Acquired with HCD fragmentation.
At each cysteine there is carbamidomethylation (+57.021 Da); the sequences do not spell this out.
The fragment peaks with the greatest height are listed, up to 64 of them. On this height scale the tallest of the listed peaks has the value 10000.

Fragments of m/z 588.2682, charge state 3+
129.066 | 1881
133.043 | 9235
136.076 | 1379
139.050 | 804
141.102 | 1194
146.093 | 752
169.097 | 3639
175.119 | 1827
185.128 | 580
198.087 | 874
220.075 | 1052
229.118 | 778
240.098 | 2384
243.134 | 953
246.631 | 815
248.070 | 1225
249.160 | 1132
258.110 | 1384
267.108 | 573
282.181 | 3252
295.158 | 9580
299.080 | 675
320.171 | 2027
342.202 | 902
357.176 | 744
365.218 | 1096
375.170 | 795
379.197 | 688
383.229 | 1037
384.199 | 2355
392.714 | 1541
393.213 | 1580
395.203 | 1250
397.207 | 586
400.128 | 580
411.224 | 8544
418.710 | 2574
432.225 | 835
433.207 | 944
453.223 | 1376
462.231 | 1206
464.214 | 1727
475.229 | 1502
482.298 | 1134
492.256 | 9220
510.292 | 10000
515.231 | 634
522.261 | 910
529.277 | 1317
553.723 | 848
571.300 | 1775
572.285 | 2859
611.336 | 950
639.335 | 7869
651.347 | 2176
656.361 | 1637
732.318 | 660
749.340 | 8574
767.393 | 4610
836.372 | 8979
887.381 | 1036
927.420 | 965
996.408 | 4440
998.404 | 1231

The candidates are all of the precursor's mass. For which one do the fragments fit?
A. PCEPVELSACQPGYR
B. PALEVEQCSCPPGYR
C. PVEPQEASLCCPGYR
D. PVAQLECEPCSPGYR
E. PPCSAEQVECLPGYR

B, that is, PALEVEQCSCPPGYR.

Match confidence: firm
Identified fragments:
immonium C(cam): 133.043
immonium Y: 136.076
a2: 141.102
b2: 169.097
y1: 175.119
AL internal: 185.128
CS-28 internal: 220.075
EV internal: 229.118
EQ-18 internal: 240.098
LE internal: 243.134
y4(2+): 246.631
CS internal: 248.070
EQ internal: 258.110
b3: 282.181
y5(2+): 295.158
y2-18: 320.171
LEV internal: 342.202
VEQ internal: 357.176
y6(2+): 375.170
a4: 383.229
b4-18: 393.213
y3: 395.203
b4: 411.224
y4-17: 475.229
a5: 482.298
y4: 492.256
b5: 510.292
y9-18(2+): 553.723
y5-17: 572.285
a6: 611.336
b6: 639.335
y6-17: 732.318
y6: 749.340
b7: 767.393
y7: 836.372
b8: 927.420
y8: 996.408